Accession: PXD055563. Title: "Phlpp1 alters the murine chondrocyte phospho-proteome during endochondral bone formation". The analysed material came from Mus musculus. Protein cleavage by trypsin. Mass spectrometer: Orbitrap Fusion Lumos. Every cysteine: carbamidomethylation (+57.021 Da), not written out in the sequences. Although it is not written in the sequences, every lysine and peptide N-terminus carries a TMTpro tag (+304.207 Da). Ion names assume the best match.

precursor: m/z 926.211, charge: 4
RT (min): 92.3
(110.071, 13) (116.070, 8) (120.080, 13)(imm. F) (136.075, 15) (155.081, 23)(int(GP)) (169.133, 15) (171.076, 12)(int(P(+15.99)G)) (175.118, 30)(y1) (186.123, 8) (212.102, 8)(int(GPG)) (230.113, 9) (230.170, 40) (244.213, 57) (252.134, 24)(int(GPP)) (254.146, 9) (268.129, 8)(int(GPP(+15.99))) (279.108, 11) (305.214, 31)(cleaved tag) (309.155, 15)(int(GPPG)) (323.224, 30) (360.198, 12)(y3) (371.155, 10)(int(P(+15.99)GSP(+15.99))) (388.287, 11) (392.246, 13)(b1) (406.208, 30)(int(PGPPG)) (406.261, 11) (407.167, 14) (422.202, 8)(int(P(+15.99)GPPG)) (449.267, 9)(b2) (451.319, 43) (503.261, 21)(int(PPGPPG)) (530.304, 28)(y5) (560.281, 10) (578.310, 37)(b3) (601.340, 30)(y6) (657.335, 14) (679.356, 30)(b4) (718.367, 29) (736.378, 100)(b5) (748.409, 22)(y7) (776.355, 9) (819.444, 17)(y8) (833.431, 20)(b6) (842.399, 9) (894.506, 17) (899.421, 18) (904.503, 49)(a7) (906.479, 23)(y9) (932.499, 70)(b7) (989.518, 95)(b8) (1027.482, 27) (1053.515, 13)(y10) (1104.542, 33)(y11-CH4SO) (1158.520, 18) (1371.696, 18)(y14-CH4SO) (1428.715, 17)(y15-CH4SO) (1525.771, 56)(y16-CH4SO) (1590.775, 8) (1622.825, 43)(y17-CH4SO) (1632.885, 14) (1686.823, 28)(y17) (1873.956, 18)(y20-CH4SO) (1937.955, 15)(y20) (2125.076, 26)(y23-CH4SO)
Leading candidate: SGETGPVGPP(+15.99)GSP(+15.99)GPPGPPGPPGPGIDM(+15.99)SAFAGLGQR (20%) or SGETGPVGPP(+15.99)GSPGPP(+15.99)GPPGPPGPGIDM(+15.99)SAFAGLGQR (20%) or SGETGPVGPP(+15.99)GSPGPPGPP(+15.99)GPPGPGIDM(+15.99)SAFAGLGQR (15%)